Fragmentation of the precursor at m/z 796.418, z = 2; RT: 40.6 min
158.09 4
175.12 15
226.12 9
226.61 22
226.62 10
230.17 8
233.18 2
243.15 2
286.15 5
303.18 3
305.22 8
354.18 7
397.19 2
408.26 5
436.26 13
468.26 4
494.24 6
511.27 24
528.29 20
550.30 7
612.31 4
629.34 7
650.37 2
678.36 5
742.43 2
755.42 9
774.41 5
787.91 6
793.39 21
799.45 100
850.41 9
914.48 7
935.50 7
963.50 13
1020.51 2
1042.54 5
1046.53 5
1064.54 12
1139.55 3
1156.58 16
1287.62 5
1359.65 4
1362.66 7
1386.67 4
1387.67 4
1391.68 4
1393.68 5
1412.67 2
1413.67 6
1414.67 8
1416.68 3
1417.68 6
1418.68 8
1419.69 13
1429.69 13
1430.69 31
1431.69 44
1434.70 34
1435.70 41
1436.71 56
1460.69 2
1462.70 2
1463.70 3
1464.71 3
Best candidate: [TMTpro]-MNQDGLTPQQR
Certainty: near certain, 99%
Other contenders: n/a
PTMs: a TMTpro tag on the N-terminus
Elemental formula: C59[13C]7H111N19[15N]2O22S
Intensity explained: 47%
Bond coverage: 9 of 10
Organism: Mus musculus
Measured neutral mass: 1590.821 Da
Residues the ladder does not order: P8-Q9
Labelled peaks: y7 at 799.45; y4-NH3 at 511.27; b4 at 793.39; y4 at 528.29; y10 at 1156.58; y1 at 175.12; b1 at 436.26; b6 at 963.50; b7 at 1064.54; b5 at 850.41; int PQ at 226.12; cleaved tag at 305.22; int PQQ at 354.18; a6 at 935.50; y8 at 914.48; b2 at 550.30; y5 at 629.34; precursor-NH3 2+ at 787.91; y2-NH3 at 286.15; y9 at 1042.54; b3 at 678.36; a1 at 408.26; b7-H2O at 1046.53; y1-NH3 at 158.09; y5-NH3 at 612.31; y10-NH3 at 1139.55; y2 at 303.18; y6 at 742.43; a3 at 650.37

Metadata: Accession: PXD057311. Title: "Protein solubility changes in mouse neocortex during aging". The biological material was derived from Mus musculus. Neocortex tissue fractions run on short gels, in-gel trypsin digestion, TMT 18-plex labelling, pooling, basic pH reverse phase fractionation, nano C18 LC-MS/MS (90 min gradient) in data-dependent HCD mode on an Orbitrap. Proteolytic enzyme: trypsin. Tandem mass spectra were obtained on Orbitrap Exploris 480 by means of HCD fragmentation.